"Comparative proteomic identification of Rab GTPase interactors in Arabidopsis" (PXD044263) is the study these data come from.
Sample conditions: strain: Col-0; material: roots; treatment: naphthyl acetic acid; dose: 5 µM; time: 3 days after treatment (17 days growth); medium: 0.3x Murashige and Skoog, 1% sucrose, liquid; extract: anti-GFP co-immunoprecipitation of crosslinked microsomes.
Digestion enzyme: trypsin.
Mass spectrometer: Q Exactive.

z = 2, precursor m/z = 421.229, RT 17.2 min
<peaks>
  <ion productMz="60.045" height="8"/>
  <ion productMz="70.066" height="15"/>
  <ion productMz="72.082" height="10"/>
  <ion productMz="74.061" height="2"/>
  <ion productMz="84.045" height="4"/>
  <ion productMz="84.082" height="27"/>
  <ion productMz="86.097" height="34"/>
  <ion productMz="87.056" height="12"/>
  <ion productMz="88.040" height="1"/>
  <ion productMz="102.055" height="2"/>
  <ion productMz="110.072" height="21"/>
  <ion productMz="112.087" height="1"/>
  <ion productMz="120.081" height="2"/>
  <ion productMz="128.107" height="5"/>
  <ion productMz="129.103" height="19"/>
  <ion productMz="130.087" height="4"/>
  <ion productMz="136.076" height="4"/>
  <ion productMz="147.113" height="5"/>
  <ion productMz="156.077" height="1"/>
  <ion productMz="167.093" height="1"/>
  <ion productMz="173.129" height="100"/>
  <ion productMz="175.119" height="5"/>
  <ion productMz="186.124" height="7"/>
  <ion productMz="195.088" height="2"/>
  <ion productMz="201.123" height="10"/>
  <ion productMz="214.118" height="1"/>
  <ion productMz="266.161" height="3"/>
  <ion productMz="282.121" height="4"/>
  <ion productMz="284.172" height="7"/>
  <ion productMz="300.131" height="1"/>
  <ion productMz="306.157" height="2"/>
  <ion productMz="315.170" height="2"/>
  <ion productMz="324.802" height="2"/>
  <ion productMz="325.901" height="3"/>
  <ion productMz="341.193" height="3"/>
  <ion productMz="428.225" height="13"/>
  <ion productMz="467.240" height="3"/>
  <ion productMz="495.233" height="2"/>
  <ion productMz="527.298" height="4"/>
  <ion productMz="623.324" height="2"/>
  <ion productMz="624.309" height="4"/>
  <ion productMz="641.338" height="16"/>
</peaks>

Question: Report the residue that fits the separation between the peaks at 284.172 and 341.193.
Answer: With a residue mass of 57.021, glycine (G) matches the gap of 57.021.

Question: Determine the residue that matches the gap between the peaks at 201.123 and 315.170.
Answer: Gap 114.047: asparagine (N), residue mass 114.043.

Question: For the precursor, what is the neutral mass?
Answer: The expression (m/z − 1.00728) × 2 evaluates to 840.443 Da.

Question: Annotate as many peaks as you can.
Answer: y1 +K 147.113, y2 +H 284.172, y3 +G 341.193, y4 +S 428.225, y5 +V 527.298, y6 +N 641.338, b2 +SI 201.123, b3 +N 315.170, y1-H2O 129.103, y1-NH3 130.087, y2-H2O 266.161, y6-H2O 623.324, y6-NH3 624.309, a1 60.045, a2 173.129, int. GH-CO 167.093, int. NV-CO 186.124, int. GH 195.088, int. NV 214.118, int. SGH 282.121, immonium V 72.082, immonium K-NH3 84.082, immonium L/I 86.097, immonium N 87.056, immonium H 110.072

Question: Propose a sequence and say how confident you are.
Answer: SINVSGHK (confidence 0.99)

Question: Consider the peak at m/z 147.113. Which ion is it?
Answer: Ion: y1. m/z: 147.113. Corresponds to the last residue (K), charge 1+.

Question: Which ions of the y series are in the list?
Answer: y1, y2, y3, y4, y5 and y6.

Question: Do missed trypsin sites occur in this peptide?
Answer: No missed cleavages.

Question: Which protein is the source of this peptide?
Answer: Glutamate decarboxylase 1 (GAD1, Q42521), residues 270 to 277; the same sequence is also encoded elsewhere (other genes: 16).